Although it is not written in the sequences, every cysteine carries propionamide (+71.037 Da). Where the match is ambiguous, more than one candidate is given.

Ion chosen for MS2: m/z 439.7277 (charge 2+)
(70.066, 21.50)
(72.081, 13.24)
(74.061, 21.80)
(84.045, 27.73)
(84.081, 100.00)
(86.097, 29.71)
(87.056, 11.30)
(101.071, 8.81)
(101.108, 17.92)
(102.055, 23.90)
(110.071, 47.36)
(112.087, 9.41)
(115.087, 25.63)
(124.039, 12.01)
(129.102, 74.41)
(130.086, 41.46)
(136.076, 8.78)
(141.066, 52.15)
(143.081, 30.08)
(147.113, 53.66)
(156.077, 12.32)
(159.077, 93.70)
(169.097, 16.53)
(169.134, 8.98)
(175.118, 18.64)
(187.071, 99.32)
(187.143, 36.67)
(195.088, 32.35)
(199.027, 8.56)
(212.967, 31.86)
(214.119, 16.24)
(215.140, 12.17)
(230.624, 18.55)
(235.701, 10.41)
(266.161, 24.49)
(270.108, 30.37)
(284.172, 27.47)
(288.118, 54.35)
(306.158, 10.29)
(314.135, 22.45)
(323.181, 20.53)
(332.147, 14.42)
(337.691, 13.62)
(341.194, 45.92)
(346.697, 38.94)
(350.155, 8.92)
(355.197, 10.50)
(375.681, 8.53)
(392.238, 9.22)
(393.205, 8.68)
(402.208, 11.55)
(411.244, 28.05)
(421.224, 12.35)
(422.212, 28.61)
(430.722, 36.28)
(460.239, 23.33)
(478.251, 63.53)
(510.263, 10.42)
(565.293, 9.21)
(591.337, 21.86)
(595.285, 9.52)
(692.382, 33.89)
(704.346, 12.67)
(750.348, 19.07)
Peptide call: GETIHGHK
Reliability: 0.99
Explained intensity: 69%
Cleavages seen: 6 of 7
Protein: Ribokinase (RBKS, A0AAA9S900)
Position in protein: 92-99
Precursor neutral mass: 877.441 Da
Order taken from the database: G1-E2
Fragment matches: 74.061 (imm. T); 84.045 (imm. E-H2O); 84.081 (imm. K-NH3); 86.097 (imm. L/I); 101.108 (imm. K); 102.055 (imm. E); 110.071 (imm. H); 129.102 (y1-H2O); 130.086 (y1-NH3); 147.113 (y1); 159.077 (a2); 187.071 (b2); 187.143 (internal TI-CO); 195.088 (internal HG); 215.140 (internal TI); 266.161 (y2-H2O); 270.108 (b3-H2O); 284.172 (y2); 288.118 (b3); 323.181 (y3-H2O); 332.147 (internal HGH); 337.691 (y6-H2O(2+)); 341.194 (y3); 346.697 (y6(2+)); 402.208 (y7-H2O(2+)); 430.722 (p-H2O(2+)); 460.239 (y4-H2O); 478.251 (y4); 591.337 (y5); 595.285 (b6); 692.382 (y6)

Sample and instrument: Sampled organism(s): Bos taurus. Protease used: trypsin. Note that the instrument was Q Exactive HF.